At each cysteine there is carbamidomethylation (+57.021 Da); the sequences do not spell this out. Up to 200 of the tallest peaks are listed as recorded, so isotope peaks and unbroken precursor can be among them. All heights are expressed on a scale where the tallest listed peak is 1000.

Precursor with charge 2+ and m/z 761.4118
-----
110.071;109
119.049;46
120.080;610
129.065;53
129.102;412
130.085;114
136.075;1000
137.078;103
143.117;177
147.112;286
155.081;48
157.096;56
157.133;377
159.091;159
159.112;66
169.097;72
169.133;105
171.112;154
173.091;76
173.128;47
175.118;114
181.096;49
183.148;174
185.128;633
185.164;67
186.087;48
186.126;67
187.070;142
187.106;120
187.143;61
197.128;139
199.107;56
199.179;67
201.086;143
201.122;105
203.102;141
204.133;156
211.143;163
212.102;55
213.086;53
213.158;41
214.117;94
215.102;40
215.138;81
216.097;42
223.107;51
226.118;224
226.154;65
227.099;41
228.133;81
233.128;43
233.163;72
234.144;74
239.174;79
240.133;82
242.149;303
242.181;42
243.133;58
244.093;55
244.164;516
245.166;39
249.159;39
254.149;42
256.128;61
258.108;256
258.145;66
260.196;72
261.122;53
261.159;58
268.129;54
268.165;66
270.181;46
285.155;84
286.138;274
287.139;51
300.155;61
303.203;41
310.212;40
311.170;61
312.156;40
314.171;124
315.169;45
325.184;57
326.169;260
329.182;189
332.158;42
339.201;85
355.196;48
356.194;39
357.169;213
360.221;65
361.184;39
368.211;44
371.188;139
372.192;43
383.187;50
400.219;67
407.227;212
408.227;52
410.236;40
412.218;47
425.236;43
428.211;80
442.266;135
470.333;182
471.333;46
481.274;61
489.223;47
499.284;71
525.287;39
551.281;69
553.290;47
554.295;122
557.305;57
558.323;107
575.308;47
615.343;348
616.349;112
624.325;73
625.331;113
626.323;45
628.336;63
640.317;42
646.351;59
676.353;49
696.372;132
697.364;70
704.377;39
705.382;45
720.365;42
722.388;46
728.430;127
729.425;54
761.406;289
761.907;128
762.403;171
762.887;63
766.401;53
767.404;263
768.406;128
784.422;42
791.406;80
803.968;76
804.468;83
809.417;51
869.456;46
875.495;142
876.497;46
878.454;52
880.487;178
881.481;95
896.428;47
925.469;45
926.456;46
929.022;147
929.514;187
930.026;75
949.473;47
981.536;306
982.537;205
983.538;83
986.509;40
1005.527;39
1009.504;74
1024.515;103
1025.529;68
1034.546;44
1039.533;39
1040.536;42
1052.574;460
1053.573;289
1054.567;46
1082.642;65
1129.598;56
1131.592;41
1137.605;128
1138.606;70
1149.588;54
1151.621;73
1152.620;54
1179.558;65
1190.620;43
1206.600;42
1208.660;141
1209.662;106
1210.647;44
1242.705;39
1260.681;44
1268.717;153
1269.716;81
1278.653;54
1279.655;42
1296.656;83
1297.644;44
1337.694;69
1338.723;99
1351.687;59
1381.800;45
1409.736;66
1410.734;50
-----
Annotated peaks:
- 136.075: imm Y
- 185.128: b2
- 120.080: imm F
- 244.164: y2
- 1052.574: y10
- 129.102: y1-H2O
- 157.133: a2
- 981.536: y9
- 1053.573: y10 iso1
- 147.112: y1
- 286.138: int. EGV
- 767.404: y7
- 258.108: int. AEG
- 407.227: y3
- 982.537: y9 iso1
- 329.182: int. GVAT
- 880.487: y8
- 1208.660: y12
- 371.188: b4
- 696.372: y6
- 768.406: y7 iso1
- 314.171: b3
- 554.295: y4
- 130.085: y1-NH3
- 625.331: y5
- 1209.662: y12 iso1
- 137.078: imm Y iso1
- 214.117: int. AAA
- 983.538: y9 iso2
- 228.133: int. GVA
- 1337.694: y13
- 226.154: y2-H2O
- 268.129: int. EGV-H2O
- 408.227: y3 iso1
- 287.139: int. EGV iso1
- 372.192: b4 iso1
- 245.166: y2 iso1
- 361.184: int. AAAF
Best match: IAEGVATIAAAFYPK, strong
Modifications: none; Elemental formula: C72H112N16O20; Monoisotopic mass: 1520.8239 Da; Mass error: -9.7 ppm; Intensity explained: 40%; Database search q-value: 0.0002; Measured neutral mass: 1520.809 Da; Order taken from the database: I1-A2
Likely also present: AGLADPNRPIGSFLFLGPTGVGK (3+, m/z 762.09): b2 129.065, y2 204.133, b3 242.149, y3 303.203, y4 360.221, b5 428.211, y6 558.323, y7 615.343, y8 728.430, y9 875.495, b13 1296.656

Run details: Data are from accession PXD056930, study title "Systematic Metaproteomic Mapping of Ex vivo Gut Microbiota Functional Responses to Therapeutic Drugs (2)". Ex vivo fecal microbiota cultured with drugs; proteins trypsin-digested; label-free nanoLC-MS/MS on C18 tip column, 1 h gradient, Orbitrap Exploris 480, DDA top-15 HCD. Sample conditions: organism: human gut metagenome; material: feces (ex vivo cultured gut microbiota). Cleavage enzyme: trypsin. Fragmentation was carried out by HCD, with Orbitrap Exploris 480 as the instrument.